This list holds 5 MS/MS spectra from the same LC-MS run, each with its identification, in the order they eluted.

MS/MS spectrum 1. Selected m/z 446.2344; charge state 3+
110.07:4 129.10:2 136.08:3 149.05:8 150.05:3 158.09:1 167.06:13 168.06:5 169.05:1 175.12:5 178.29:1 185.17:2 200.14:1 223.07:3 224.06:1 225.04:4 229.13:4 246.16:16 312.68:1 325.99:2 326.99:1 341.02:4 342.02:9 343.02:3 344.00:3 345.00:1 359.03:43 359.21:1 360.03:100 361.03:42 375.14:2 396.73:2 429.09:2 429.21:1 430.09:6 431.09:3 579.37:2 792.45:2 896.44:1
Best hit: YFHPPAHLQAR
Conf.: 90%
Matched peaks:
- 110.07: imm H
- 136.08: imm Y
- 158.09: y1-NH3
- 175.12: y1
- 229.13: y2-NH3
- 246.16: y2
- 312.68: y5^2
- 396.73: y7^2
- 792.45: y7

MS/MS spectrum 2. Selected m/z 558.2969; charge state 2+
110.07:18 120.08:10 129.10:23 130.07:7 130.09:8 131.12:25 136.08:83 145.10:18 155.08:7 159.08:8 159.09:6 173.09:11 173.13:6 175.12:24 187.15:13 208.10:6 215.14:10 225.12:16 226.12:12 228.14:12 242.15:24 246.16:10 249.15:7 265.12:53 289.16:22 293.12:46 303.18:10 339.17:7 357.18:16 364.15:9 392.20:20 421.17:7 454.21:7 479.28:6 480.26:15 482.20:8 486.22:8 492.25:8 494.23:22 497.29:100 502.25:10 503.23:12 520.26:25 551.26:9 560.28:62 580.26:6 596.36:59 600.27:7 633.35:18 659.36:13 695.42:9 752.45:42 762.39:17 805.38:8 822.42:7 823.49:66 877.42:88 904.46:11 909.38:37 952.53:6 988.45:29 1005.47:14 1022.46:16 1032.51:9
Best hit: YEAKKYASR
Conf.: 99%
Matched peaks:
- 136.08: imm Y
- 175.12: y1
- 265.12: a2
- 293.12: b2
- 364.15: b3
- 492.25: b4
- 752.45: y6
- 823.49: y7
- 952.53: y8

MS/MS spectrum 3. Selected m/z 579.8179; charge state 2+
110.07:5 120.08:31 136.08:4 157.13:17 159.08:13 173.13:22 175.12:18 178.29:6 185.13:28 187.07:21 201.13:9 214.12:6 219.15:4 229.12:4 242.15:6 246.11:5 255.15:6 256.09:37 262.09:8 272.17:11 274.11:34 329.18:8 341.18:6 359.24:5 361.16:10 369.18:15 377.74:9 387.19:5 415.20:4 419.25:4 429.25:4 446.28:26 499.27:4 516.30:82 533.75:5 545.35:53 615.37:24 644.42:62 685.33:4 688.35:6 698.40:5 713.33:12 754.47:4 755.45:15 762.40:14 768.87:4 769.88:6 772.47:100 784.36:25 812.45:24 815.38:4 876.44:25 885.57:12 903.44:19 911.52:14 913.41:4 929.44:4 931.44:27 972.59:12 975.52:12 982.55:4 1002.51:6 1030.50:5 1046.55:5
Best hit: EGAERGLSAIR
Conf.: 98%
Matched peaks:
- 159.08: a2
- 175.12: y1
- 187.07: b2
- 329.18: internal GLSA
- 359.24: y3
- 429.25: y4-NH3
- 446.28: y4
- 754.47: y7-H2O

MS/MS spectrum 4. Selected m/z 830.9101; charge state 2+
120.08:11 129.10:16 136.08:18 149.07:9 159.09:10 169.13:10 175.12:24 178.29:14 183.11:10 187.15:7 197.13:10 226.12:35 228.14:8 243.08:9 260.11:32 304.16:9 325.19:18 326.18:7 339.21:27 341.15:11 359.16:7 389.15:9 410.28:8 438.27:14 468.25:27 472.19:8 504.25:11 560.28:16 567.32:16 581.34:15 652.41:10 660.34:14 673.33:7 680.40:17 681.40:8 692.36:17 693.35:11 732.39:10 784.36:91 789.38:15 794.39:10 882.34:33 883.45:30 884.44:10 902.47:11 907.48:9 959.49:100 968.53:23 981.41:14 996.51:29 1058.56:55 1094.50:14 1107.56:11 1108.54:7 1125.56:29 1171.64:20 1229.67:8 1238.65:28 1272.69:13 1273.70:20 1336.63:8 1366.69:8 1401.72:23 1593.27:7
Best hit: MQETLVGLELENER
Conf.: 99%
Matched peaks:
- 175.12: y1
- 243.08: b2-NH3
- 260.11: b2
- 304.16: y2
- 389.15: b3
- 472.19: b4-H2O
- 660.34: y5
- 692.36: y12-H2O^2
- 789.38: y6
- 884.44: y7-H2O
- 902.47: y7
- 959.49: y8
- 1058.56: y9
- 1171.64: y10
- 1272.69: y11
- 1273.70: y11 M+1
- 1401.72: y12

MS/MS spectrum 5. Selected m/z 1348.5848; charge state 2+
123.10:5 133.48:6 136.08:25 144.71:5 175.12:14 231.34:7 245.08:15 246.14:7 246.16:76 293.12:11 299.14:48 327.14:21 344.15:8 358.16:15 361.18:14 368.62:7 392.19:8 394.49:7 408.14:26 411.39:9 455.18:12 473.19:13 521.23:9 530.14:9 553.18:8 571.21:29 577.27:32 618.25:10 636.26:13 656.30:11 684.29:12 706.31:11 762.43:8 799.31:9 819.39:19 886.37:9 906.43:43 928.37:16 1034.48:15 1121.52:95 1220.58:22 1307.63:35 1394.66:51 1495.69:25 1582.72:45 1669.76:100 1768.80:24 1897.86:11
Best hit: YYEDLDEVSSTSSVSQSLESEDAR
Conf.: 99%
Matched peaks:
- 136.08: imm Y
- 175.12: y1
- 245.08: internal ED
- 246.16: y2
- 293.12: internal YE
- 299.14: a2
- 327.14: b2
- 344.15: internal DLD
- 358.16: internal EDL
- 361.18: y3
- 408.14: internal YED
- 473.19: y4-NH3
- 521.23: internal YEDL
- 553.18: b4-H2O
- 571.21: b4
- 577.27: y5
- 656.30: a5
- 684.29: b5
- 706.31: y6
- 799.31: b6
- 819.39: y7
- 906.43: y8
- 928.37: b7
- 1034.48: y9
- 1121.52: y10
- 1220.58: y11
- 1307.63: y12
- 1394.66: y13
- 1495.69: y14
- 1582.72: y15
- 1669.76: y16
- 1768.80: y17
- 1897.86: y18

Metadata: Proteins were cut into peptides with trypsin. For these measurements the instrument was Orbitrap Fusion Lumos and fragmentation was done by HCD.